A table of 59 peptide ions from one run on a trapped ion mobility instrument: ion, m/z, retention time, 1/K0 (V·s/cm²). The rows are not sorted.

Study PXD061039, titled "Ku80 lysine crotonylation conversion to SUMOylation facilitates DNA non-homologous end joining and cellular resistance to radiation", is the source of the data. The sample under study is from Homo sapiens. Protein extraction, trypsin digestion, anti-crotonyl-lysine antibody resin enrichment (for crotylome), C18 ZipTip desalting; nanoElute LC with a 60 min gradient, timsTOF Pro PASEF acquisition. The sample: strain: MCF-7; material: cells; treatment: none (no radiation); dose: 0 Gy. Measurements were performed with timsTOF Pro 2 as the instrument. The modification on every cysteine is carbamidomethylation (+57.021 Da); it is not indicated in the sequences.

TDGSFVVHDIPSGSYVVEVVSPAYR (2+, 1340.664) RT 65.8 min; 1/K0 = 1.350
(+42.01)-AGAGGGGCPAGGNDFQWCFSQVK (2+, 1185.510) RT 61.5 min; 1/K0 = 1.251
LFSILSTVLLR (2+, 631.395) RT 81.5 min; 1/K0 = 0.946
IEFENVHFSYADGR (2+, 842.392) RT 40.7 min; 1/K0 = 1.087
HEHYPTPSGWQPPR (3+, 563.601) RT 16.2 min; 1/K0 = 0.863
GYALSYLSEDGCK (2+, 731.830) RT 34.8 min; 1/K0 = 1.016
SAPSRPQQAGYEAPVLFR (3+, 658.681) RT 32.2 min; 1/K0 = 0.864
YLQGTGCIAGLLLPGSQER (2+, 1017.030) RT 65.8 min; 1/K0 = 1.198
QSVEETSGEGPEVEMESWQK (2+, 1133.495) RT 37.6 min; 1/K0 = 1.220
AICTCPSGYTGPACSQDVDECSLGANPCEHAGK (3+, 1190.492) RT 32.2 min; 1/K0 = 1.084
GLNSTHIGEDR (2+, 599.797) RT 6.2 min; 1/K0 = 0.933
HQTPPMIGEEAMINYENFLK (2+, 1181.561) RT 69.1 min; 1/K0 = 1.289
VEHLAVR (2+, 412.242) RT 1.9 min; 1/K0 = 0.774
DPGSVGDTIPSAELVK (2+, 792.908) RT 42.9 min; 1/K0 = 1.067
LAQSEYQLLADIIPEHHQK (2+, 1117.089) RT 55.7 min; 1/K0 = 1.282
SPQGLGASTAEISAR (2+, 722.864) RT 20.2 min; 1/K0 = 1.018
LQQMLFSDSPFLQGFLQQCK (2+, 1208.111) RT 82.7 min; 1/K0 = 1.314
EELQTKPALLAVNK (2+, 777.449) RT 25.6 min; 1/K0 = 1.062
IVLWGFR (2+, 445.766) RT 53.9 min; 1/K0 = 0.782
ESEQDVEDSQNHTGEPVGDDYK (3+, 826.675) RT 12.2 min; 1/K0 = 0.939
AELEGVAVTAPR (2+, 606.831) RT 26.3 min; 1/K0 = 0.977
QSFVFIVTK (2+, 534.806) RT 46.0 min; 1/K0 = 0.875
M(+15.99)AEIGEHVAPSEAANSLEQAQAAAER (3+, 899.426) RT 37.9 min; 1/K0 = 1.016
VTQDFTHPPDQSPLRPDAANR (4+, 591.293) RT 23.3 min; 1/K0 = 0.924
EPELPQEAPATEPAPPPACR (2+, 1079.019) RT 31.4 min; 1/K0 = 1.215
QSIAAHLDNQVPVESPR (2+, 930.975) RT 26.4 min; 1/K0 = 1.138
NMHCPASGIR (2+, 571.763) RT 5.5 min; 1/K0 = 0.885
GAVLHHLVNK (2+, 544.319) RT 4.2 min; 1/K0 = 0.883
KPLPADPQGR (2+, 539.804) RT 4.7 min; 1/K0 = 0.857
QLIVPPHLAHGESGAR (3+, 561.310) RT 17.2 min; 1/K0 = 0.907
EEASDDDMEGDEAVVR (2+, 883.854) RT 19.4 min; 1/K0 = 1.081
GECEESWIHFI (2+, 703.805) RT 65.8 min; 1/K0 = 0.990
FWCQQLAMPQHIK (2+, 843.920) RT 37.6 min; 1/K0 = 1.133
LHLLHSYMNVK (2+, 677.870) RT 20.1 min; 1/K0 = 1.036
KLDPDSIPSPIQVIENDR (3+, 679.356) RT 61.3 min; 1/K0 = 0.874
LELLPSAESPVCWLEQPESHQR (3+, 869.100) RT 71.5 min; 1/K0 = 0.989
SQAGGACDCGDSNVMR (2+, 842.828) RT 7.3 min; 1/K0 = 1.036
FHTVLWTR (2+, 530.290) RT 24.6 min; 1/K0 = 0.873
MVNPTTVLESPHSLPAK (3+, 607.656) RT 40.5 min; 1/K0 = 0.946
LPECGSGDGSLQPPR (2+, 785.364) RT 19.2 min; 1/K0 = 1.033
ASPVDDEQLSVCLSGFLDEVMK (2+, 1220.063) RT 86.0 min; 1/K0 = 1.287
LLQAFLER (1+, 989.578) RT 40.4 min; 1/K0 = 1.287
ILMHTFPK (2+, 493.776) RT 15.8 min; 1/K0 = 0.888
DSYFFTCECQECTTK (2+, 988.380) RT 36.1 min; 1/K0 = 1.160
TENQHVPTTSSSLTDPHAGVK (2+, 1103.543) RT 11.1 min; 1/K0 = 1.210
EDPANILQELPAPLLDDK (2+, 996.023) RT 81.3 min; 1/K0 = 1.179
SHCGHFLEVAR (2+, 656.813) RT 7.5 min; 1/K0 = 1.006
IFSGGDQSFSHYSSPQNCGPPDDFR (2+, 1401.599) RT 38.3 min; 1/K0 = 1.326
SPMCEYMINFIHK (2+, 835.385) RT 51.8 min; 1/K0 = 1.104
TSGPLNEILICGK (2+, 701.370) RT 47.9 min; 1/K0 = 0.998
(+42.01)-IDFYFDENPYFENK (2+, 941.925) RT 85.9 min; 1/K0 = 1.156
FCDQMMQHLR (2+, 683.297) RT 22.3 min; 1/K0 = 0.990
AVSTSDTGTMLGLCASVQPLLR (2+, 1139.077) RT 70.0 min; 1/K0 = 1.272
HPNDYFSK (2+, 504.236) RT 5.5 min; 1/K0 = 0.843
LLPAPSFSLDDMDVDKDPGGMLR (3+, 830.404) RT 71.4 min; 1/K0 = 0.961
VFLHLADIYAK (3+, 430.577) RT 45.6 min; 1/K0 = 0.817
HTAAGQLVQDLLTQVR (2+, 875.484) RT 62.9 min; 1/K0 = 1.120
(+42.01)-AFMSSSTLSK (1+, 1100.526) RT 23.3 min; 1/K0 = 1.239
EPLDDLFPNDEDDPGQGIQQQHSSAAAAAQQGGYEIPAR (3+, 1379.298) RT 56.8 min; 1/K0 = 1.152